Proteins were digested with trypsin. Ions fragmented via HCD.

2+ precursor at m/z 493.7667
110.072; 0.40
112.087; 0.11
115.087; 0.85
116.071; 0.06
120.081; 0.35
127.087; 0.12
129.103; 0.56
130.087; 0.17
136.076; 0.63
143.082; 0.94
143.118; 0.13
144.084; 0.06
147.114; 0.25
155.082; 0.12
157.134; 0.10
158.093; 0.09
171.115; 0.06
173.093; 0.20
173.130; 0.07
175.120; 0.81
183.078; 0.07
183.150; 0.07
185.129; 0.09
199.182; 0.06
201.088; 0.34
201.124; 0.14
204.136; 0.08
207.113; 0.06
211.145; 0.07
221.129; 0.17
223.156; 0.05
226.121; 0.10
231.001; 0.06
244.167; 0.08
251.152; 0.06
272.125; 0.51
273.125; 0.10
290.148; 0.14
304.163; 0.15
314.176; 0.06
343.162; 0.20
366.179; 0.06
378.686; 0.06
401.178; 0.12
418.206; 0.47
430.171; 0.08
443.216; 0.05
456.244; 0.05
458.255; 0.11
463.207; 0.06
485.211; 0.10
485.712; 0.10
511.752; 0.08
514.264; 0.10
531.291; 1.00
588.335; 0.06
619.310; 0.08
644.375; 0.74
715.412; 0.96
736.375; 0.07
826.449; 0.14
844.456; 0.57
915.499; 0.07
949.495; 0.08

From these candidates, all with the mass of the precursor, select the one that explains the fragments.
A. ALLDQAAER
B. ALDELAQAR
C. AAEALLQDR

Chosen: C (AAEALLQDR). Matched b and y fragment ions: 5 for A, 4 for B and 13 for C.

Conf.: 99%
Assignments:
mz,ion
175.120,y1 +R
290.148,y2 +D
418.206,y3 +Q
531.291,y4 +L
644.375,y5 +L
715.412,y6 +A
844.456,y7 +E
915.499,y8 +A
458.255,y8^2
143.082,b2 +AA
272.125,b3 +E
343.162,b4 +A
456.244,b5 +L
158.093,y1-NH3
401.178,y3-NH3
514.264,y4-NH3
314.176,y5-NH3^2
826.449,y7-H2O
115.087,a2
157.134,internal AL-CO
173.093,internal AE-CO
183.078,internal AE-H2O
185.129,internal AL
201.088,internal AE
112.087,immonium R-NH3
144.084,b2 M+1